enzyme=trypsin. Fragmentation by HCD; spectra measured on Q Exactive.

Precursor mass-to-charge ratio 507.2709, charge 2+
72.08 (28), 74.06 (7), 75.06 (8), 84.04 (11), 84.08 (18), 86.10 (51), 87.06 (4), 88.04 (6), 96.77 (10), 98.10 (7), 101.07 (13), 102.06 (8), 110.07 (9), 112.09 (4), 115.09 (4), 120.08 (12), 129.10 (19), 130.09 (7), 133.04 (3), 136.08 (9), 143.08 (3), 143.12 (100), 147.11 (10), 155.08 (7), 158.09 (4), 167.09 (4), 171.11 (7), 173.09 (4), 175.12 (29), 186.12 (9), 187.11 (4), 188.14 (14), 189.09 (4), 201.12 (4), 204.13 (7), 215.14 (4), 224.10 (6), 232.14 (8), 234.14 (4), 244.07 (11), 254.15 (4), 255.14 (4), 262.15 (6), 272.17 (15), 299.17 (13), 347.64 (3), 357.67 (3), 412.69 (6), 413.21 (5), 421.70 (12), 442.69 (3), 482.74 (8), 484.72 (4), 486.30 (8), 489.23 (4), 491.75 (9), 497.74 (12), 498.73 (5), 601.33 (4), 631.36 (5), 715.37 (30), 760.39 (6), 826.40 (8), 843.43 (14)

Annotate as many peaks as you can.
y1 +R: 175.12
y2 +P: 272.17
y4 +TI: 486.30
y5 +D: 601.33
y6 +N: 715.37
y7 +Q: 843.43
b1 +[+57.0215]-I: 171.11
b2 +Q: 299.17
b3 +N: 413.21
y1-NH3: 158.09
y2-NH3: 255.14
y7-NH3: 826.40
a1: 143.12
internal TI: 215.14
immonium T: 74.06
immonium Q-NH3: 84.04
immonium L/I: 86.10
immonium N: 87.06
immonium D: 88.04
immonium Q: 101.07
immonium R-NH3: 112.09

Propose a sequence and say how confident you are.
[+57.0215]-IQNDTIPR
Estimated probability: 90%

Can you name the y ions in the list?
y1, y2, y4, y5, y6 and y7.

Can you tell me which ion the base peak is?
m/z 143.12 is a1: the first residue (I), charge 1+, minus CO.

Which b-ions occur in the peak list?
b1, b2 and b3.

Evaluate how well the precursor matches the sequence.
The error is -2.9 ppm, given a calculated m/z of 507.2724.